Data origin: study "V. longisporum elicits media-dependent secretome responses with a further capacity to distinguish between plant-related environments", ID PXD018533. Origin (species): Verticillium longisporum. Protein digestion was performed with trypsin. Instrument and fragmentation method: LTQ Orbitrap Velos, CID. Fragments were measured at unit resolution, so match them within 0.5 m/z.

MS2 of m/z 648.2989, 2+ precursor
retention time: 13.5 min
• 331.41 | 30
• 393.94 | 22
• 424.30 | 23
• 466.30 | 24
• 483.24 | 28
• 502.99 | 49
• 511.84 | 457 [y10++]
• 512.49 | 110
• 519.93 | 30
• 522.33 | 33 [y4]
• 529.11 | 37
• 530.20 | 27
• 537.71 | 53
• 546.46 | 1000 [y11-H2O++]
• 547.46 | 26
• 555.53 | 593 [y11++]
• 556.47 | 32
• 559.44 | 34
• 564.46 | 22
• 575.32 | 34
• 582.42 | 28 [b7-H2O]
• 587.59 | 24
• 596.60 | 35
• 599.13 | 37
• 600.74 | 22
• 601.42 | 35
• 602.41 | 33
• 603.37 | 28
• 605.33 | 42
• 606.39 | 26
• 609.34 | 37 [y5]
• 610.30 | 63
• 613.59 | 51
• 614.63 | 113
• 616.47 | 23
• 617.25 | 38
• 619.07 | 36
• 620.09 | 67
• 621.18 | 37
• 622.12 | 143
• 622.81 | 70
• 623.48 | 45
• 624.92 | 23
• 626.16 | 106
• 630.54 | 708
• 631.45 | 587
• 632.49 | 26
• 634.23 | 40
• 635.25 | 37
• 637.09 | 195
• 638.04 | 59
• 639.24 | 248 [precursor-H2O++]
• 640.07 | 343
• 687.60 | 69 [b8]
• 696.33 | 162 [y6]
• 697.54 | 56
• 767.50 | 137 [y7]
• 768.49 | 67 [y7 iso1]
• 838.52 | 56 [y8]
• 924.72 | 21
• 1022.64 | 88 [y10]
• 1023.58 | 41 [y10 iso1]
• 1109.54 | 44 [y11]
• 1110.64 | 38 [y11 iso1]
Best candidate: VSSPSAASSC[Propionamide]NSK
Estimated probability: 0.70
Other contenders: nothing close
Observed mass: 1294.583 Da